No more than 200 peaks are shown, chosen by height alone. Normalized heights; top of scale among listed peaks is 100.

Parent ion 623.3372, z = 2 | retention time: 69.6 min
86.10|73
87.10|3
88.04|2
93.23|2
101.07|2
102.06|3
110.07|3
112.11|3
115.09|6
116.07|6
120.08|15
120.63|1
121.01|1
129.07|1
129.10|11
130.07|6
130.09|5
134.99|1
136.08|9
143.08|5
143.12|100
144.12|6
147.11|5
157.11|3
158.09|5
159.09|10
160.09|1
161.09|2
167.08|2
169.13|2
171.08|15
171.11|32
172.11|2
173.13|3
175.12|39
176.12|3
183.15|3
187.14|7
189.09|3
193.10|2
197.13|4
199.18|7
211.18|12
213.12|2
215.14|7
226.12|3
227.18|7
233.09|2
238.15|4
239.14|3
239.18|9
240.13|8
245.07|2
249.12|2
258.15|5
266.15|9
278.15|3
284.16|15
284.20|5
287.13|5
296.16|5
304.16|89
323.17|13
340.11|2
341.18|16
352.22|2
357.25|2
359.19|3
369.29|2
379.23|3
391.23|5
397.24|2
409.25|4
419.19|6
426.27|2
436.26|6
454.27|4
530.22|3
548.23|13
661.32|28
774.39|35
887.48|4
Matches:
#1 GISTLLLEDER	firm, 99%
Mods: none
Formula: C53H92N14O20
Error: -1.1 ppm
Matched intensity: 71%
Bond coverage: 9 of 10
Source protein: D-alanine aminotransferase (dat, A0A0B6AVJ8)
Residues: 128-138
Organism: Priestia megaterium
Observed mass: 1244.660 Da
Peak labels:
a2	143.12
y2	304.16
L/I immonium	86.10
y1	175.12
y6	774.39
b2	171.11
y5	661.32
b4-H2O	341.18
int. ST-H2O	171.08
y4	548.23
b3-H2O	240.13
int. TL	215.14
int. TL-CO	187.14
int. LL	227.18
int. LL-CO	199.18
y3	419.19
a2 iso1	144.12
y1-NH3	158.09
b3	258.15
y2-NH3	287.13
y7	887.48
int. TL-H2O	197.13
b5-H2O	454.27
int. ST	189.09
y4-H2O	530.22
L/I immonium iso1	87.10
b4	359.19
y1-H2O	157.11
y1 iso1	176.12
E immonium	102.06
b2 iso1	172.11
int. ST-CO	161.09
int. ED	245.07
D immonium	88.04

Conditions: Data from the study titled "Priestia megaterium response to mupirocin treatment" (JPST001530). The sample was obtained from Priestia megaterium NBRC 15308 = ATCC 14581. The study examines the expression of two isoleucyl-tRNA synthetase genes (ileS1, constitutive; ileS2, stress-induced and conferring mupirocin resistance) in Priestia megaterium. Cells were grown under control conditions and with mupirocin, and their proteomes were analysed. Conditions of this sample: strain: NBRC 15308 (ATCC 14581). The protease here was trypsin. For these measurements the instrument was Q Exactive.